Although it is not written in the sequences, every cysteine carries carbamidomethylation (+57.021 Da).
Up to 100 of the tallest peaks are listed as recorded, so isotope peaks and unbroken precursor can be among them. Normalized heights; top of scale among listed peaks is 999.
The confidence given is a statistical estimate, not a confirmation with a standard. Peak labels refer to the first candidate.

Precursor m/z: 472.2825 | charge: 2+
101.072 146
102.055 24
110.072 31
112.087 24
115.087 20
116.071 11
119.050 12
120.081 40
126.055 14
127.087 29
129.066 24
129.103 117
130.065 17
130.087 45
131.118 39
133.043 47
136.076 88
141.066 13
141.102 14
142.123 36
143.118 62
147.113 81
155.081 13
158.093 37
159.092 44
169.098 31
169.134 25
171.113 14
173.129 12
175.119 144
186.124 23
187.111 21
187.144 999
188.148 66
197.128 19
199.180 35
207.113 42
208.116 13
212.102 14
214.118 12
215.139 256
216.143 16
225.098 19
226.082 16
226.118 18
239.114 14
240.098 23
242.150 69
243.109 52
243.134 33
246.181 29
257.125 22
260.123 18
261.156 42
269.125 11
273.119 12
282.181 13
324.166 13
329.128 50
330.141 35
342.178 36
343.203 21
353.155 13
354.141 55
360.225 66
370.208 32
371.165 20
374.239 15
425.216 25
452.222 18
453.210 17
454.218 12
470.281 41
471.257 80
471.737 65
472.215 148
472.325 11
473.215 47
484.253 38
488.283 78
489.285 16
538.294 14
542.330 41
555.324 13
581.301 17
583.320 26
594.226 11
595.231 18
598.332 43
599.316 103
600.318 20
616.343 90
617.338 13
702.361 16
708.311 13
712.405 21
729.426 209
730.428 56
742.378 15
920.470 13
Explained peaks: y1+ +K at 147.11, y2+ +V at 246.18, y3+ +N at 360.23, y4+ +Q at 488.28, y5+ +Q at 616.34, y6+ +L at 729.43, b2+ +TL at 215.14, y1-H2O+ at 129.10, y1-NH3+ at 130.09, y5-NH3+ at 599.32, y6-NH3+ at 712.41, b2-H2O+ at 197.13, a2+ at 187.14, internal NV-CO at 186.12, internal NV at 214.12, internal LQ at 242.15, internal QN at 243.11, internal QQ at 257.13, internal QNV at 342.18, internal LQQ at 370.21, internal QQN at 371.17, internal LQQN at 484.25, imm Q at 101.07, a2+ iso1 at 188.15, b2+ iso1 at 216.14, y4+ iso1 at 489.29, y5-NH3+ iso1 at 600.32, y6+ iso1 at 730.43
Candidate sequences:
1. TLLQQNVK: near certain, 99%
Mods: none
Monoisotopic mass: 942.5498 Da
Precursor mass error: +0.7 ppm
Neutral mass: 942.550 Da
Specificity: one end was not made by the enzyme
Order not shown by the fragments: T1-L2

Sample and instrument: Organism of origin: Arabidopsis thaliana. The digesting enzyme was trypsin. Instrument: Q Exactive Plus; fragmentation: HCD.